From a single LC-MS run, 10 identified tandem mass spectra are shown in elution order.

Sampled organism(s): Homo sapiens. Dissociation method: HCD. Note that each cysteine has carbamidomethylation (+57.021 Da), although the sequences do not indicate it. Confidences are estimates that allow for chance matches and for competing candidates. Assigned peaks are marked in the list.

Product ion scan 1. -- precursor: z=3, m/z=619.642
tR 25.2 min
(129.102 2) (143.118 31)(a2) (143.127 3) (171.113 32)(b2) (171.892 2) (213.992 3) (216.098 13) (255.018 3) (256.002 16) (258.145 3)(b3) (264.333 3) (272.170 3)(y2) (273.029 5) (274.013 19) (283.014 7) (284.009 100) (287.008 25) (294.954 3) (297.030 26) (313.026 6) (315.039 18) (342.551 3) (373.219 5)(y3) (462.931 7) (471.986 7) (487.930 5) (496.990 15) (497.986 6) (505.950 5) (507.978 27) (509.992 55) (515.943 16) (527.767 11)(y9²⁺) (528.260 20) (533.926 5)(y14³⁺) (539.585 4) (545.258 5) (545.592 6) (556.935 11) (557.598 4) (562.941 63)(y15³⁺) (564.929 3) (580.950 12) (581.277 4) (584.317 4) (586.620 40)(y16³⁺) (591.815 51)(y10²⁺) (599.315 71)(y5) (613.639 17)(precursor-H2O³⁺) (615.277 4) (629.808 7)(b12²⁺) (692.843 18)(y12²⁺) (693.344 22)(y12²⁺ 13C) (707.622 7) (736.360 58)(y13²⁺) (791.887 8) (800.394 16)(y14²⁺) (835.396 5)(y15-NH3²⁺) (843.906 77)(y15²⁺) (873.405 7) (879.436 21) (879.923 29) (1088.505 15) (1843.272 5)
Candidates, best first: {"VASQSSDKPSRDPETPR": "confident"}
Bonds covered: 10 of 16; Source protein: Cell division cycle-associated protein 3 (CDCA3, Q99618); Residues: 163-179; Species: Homo sapiens

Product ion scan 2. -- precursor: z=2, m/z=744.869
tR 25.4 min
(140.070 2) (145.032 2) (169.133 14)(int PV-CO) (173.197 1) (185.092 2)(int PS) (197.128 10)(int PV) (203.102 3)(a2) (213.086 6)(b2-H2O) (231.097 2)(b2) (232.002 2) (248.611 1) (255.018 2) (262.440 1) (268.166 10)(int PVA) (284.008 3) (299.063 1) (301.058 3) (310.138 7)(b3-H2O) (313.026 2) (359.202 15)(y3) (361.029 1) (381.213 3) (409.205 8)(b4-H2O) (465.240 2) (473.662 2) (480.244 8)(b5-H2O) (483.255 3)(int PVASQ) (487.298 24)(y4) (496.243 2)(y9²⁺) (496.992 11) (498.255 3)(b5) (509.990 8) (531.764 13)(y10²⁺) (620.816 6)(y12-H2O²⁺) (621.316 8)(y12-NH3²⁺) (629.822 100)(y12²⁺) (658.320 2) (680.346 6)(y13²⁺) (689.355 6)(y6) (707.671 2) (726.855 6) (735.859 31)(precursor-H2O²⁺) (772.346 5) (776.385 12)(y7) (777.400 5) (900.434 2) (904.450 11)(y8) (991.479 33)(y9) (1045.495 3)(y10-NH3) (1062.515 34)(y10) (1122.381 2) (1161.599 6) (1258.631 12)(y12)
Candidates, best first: {"ETPVASQSSDKPSR": "confident"}
Bonds covered: 9 of 13; Source protein: Cell division cycle-associated protein 3 (CDCA3, Q99618); Residues: 160-173; Species: Homo sapiens

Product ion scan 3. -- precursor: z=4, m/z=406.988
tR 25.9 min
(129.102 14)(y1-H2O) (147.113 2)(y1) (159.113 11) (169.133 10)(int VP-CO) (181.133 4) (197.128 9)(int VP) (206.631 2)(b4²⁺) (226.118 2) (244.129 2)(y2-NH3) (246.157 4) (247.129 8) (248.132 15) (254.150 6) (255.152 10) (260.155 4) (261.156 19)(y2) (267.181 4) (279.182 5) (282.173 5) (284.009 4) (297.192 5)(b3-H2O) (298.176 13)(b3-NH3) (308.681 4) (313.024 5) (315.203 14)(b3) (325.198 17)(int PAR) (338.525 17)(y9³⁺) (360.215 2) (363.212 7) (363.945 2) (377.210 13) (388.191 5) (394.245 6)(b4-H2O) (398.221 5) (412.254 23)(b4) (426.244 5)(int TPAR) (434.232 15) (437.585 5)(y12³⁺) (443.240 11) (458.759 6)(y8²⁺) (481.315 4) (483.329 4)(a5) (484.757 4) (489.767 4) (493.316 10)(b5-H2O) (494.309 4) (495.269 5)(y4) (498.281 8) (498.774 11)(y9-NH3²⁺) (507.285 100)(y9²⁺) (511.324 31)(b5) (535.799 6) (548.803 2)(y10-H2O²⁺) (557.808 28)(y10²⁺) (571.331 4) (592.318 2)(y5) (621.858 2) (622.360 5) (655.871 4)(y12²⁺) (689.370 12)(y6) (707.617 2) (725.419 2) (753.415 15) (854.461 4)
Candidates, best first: {"KSVPVTPARPPPHNK": "confident"}
Bonds covered: 10 of 14; Source protein: Cell division cycle-associated protein 3 (CDCA3, Q99618); Residues: 5-19; Species: Homo sapiens

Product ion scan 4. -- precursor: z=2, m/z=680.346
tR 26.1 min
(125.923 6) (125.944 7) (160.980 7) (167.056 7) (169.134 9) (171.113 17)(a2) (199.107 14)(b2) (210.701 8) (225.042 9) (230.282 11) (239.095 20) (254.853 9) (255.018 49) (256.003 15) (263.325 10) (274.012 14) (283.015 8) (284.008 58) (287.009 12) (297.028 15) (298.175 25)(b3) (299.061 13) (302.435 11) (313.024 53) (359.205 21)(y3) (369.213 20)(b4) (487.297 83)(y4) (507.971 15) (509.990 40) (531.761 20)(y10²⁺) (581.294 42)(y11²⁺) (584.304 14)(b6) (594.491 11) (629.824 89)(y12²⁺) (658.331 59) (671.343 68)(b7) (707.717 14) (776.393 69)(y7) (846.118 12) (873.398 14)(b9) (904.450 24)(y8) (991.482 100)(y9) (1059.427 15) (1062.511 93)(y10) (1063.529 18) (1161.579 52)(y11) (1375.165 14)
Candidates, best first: {"TPVASQSSDKPSR": "confident"}
Bonds covered: 9 of 12; Source protein: Cell division cycle-associated protein 3 (CDCA3, Q99618); Residues: 161-173; Species: Homo sapiens

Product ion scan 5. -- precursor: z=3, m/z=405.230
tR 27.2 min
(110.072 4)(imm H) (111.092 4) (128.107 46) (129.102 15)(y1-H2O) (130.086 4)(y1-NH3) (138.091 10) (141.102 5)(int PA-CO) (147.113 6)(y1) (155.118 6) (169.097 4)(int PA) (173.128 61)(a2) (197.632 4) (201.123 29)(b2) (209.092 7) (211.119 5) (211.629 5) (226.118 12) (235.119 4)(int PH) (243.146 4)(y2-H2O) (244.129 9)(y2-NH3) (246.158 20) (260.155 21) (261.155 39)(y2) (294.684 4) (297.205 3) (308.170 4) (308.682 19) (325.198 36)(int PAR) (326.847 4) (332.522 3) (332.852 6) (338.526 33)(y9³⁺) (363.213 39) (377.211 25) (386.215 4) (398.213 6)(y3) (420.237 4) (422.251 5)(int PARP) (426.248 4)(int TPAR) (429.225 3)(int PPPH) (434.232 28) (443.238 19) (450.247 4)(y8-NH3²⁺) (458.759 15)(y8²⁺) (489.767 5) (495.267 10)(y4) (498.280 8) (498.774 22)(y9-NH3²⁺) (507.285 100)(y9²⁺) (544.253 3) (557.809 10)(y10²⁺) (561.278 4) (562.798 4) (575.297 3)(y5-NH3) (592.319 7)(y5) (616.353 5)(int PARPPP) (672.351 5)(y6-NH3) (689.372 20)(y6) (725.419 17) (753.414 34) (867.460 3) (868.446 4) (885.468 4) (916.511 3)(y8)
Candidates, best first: {"VTPARPPPHNK": "confident"}
Bonds covered: 9 of 10; Source protein: Cell division cycle-associated protein 3 (CDCA3, Q99618); Residues: 9-19; Species: Homo sapiens

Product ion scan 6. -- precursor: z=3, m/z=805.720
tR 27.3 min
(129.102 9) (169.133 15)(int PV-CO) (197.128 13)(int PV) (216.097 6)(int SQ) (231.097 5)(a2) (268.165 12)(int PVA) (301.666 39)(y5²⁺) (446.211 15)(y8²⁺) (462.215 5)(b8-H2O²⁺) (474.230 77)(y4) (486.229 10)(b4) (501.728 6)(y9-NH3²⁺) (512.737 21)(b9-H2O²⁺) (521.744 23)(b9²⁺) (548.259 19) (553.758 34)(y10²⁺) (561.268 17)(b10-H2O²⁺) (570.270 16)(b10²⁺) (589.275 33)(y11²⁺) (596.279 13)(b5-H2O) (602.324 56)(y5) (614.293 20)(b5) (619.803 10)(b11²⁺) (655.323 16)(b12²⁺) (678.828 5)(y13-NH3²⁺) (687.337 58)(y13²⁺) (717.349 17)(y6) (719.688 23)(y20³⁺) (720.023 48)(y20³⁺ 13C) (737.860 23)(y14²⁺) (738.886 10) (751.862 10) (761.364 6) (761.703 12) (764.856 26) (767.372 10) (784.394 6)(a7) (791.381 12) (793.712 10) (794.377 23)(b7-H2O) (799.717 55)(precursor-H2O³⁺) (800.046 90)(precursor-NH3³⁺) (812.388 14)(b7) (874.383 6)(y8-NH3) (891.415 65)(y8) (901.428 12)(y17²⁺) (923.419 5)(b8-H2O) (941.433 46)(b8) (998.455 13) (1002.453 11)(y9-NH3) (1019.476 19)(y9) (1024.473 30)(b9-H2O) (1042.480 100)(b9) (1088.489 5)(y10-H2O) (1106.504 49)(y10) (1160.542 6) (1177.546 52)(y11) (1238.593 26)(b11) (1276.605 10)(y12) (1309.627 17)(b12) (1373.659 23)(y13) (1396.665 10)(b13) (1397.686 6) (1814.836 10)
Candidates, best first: {"EEARQPTETPVASQSSDKPSRD": "confident"}
Bonds covered: 14 of 21; Source protein: Cell division cycle-associated protein 3 (CDCA3, Q99618); Residues: 153-174; Species: Homo sapiens

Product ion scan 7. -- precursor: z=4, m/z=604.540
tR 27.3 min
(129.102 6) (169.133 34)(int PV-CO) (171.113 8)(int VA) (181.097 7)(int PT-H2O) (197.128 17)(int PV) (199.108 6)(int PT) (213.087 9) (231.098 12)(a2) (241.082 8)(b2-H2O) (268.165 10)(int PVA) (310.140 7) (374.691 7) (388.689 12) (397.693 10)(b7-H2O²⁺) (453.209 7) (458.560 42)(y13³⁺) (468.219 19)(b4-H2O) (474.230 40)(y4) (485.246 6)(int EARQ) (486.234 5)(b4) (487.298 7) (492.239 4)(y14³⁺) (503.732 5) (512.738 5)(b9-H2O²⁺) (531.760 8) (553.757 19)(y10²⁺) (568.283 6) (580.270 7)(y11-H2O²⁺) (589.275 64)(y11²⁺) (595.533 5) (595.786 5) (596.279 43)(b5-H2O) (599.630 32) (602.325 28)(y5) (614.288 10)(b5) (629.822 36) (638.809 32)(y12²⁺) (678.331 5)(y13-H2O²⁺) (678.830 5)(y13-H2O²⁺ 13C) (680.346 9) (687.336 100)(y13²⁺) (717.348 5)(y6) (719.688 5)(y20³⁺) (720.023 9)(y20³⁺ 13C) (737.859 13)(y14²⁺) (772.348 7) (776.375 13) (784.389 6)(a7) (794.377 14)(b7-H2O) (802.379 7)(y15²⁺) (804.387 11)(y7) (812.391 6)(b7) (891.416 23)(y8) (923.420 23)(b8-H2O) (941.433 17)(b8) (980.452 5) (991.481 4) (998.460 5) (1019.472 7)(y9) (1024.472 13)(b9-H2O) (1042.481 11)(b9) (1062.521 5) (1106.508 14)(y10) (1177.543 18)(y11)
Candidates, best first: {"EEARQPTETPVASQSSDKPSRD": "confident"}
Bonds covered: 15 of 21; Source protein: Cell division cycle-associated protein 3 (CDCA3, Q99618); Residues: 153-174; Species: Homo sapiens

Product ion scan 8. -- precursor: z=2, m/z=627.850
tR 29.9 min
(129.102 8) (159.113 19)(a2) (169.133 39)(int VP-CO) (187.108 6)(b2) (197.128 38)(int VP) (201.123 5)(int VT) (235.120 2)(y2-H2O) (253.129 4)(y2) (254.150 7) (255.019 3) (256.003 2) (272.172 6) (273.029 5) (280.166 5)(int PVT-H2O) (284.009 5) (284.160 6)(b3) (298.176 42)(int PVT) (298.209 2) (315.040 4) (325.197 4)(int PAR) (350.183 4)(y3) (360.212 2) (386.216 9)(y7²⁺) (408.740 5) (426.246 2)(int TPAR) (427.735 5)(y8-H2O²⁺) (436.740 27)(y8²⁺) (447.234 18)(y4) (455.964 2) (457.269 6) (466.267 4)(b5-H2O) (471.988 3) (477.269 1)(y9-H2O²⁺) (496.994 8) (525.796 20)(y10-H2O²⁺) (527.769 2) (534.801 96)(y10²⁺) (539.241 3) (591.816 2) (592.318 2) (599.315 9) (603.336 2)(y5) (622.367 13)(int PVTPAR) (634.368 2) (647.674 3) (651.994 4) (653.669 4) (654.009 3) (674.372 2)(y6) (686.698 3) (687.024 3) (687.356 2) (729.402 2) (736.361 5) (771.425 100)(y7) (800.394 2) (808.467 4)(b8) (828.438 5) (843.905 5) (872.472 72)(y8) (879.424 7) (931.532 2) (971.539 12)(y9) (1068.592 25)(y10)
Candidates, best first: {"SVPVTPARPPPH": "confident"}
Bonds covered: 9 of 11; Source protein: Cell division cycle-associated protein 3 (CDCA3, Q99618); Residues: 6-17; Species: Homo sapiens

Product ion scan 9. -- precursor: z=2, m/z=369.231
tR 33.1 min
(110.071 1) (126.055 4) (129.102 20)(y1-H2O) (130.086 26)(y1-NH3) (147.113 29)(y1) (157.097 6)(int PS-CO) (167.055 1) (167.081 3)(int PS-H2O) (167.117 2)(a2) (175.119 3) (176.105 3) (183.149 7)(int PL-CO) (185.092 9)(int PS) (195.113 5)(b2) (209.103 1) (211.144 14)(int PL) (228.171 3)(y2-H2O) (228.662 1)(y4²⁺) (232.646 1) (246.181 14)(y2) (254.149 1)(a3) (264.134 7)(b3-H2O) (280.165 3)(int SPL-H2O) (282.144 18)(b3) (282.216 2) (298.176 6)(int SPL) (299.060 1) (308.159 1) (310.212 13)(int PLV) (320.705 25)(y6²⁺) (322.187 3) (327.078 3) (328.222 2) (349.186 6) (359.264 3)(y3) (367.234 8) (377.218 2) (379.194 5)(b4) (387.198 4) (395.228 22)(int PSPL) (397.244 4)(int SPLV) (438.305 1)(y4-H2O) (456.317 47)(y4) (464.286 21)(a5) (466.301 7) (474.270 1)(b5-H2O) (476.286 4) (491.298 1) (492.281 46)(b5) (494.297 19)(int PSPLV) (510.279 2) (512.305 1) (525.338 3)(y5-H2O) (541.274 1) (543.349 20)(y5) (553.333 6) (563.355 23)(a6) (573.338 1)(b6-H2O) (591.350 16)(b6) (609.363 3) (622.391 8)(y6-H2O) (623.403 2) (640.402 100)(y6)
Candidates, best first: {"PPSPLVK": "confident"}
Bonds covered: 6 of 6; Source protein: Cell division cycle-associated protein 3 (CDCA3, Q99618); Residues: 85-91; Species: Homo sapiens

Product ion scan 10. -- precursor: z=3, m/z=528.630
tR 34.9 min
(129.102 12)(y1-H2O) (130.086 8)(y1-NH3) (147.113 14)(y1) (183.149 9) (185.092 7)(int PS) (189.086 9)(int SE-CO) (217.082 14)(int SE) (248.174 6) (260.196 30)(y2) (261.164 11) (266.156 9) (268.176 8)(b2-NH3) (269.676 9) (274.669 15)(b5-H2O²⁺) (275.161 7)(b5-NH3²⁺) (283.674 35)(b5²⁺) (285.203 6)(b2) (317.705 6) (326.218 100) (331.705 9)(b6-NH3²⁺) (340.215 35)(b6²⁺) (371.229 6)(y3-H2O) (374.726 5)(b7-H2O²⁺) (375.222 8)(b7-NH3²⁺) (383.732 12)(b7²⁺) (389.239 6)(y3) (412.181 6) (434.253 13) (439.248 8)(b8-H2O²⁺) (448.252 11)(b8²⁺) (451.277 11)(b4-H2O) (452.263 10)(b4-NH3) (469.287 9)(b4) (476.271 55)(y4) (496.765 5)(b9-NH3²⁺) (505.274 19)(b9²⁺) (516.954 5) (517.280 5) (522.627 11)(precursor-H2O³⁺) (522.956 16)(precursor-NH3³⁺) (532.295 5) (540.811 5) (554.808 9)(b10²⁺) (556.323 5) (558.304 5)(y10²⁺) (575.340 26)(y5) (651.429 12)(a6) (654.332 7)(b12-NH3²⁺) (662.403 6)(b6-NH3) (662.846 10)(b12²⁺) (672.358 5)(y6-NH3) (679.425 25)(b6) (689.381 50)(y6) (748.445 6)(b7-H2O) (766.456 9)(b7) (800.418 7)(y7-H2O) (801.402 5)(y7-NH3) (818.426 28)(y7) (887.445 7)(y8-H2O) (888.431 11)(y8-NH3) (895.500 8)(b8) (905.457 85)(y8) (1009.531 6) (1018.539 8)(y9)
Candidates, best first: {"KRPSPLSENVSELK": "confident"}
Bonds covered: 11 of 13; Source protein: Cell division cycle-associated protein 3 (CDCA3, Q99618); Residues: 219-232; Species: Homo sapiens